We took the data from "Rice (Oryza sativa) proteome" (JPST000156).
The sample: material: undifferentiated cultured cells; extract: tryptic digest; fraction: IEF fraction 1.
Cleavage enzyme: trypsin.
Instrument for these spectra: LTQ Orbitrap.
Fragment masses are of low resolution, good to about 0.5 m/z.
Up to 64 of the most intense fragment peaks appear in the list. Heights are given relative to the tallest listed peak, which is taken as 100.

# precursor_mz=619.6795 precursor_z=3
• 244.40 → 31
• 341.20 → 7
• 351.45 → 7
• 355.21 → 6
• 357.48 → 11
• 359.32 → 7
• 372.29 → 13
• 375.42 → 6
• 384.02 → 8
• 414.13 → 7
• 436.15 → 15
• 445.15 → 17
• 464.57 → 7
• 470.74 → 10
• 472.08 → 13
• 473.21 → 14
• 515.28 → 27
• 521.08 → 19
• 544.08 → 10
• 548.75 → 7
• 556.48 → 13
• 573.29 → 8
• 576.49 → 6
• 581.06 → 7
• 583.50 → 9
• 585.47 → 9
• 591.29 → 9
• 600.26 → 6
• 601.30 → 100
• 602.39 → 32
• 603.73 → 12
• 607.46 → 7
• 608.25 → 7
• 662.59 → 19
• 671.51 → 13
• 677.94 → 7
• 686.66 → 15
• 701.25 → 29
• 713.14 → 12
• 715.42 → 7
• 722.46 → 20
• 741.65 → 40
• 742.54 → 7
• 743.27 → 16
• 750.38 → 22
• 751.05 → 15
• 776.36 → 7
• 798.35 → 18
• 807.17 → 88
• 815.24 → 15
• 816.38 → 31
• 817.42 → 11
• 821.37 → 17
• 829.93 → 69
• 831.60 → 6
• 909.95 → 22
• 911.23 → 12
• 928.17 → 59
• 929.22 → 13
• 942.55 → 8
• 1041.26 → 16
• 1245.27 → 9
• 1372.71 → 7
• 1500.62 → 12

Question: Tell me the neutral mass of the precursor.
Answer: 1856.017 Da, which is the difference m/z − 1.00728 multiplied by 3.

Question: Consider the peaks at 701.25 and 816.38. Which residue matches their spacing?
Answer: With a residue mass of 115.03, aspartate (D) matches the gap of 115.13.

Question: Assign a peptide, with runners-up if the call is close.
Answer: VVTDESLALIDSVTGLPK (0.99)

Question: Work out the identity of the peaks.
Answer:
y2 244.40
y4 414.13
b9++ 464.57
y5 515.28
b10++ 521.08
b5 544.08
b13++ 671.51
y7 701.25
b14++ 722.46
b15-H2O++ 741.65
b15++ 751.05
y8-H2O or b16-H2O++ 798.35
b16++ 807.17
b8 815.24
y8 816.38
y8 M+1 817.42
y16++ 829.93
b9 928.17
b9 M+1 929.22
b10 1041.26
b15 1500.62

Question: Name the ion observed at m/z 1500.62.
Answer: Assignment for m/z 1500.62: b15, i.e. the first 15 residues (VVTDESLALIDSVTG), charge 1+.